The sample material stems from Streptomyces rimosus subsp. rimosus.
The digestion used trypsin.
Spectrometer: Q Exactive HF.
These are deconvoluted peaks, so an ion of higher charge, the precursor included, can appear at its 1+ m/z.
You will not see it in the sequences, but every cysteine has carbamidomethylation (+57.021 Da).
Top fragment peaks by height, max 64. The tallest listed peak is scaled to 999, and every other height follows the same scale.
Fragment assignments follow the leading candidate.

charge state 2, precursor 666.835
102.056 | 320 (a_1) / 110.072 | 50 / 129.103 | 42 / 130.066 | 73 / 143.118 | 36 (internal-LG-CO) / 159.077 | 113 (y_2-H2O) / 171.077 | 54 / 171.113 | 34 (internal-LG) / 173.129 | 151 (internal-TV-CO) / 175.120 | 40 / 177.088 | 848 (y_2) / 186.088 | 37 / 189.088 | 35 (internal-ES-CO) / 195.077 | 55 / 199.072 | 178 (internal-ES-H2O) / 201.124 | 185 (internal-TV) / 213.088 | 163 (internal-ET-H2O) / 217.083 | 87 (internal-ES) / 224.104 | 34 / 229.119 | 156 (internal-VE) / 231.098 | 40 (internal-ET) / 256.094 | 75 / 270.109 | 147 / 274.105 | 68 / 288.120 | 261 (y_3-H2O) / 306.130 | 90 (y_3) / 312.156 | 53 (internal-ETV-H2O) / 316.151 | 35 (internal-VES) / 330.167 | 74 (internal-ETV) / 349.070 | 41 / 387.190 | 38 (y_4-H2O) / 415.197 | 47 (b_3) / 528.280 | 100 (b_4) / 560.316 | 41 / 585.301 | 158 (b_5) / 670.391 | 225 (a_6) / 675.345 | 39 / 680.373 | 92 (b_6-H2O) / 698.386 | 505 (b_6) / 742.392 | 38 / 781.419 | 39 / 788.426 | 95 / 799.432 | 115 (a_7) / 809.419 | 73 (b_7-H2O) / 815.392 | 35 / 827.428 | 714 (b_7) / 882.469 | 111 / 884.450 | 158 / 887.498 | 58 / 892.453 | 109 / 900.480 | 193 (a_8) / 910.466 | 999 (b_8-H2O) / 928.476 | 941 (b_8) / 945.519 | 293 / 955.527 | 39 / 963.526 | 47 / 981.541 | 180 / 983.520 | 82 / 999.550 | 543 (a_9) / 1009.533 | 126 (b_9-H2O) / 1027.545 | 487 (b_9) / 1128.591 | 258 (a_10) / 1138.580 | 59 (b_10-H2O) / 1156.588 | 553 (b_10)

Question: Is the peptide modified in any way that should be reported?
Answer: Nope.

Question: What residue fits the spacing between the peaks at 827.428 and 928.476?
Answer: The residue matching the gap of 101.048 is threonine (T), residue mass 101.048.

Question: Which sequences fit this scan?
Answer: ERELGIETVESA
P(correct): 99%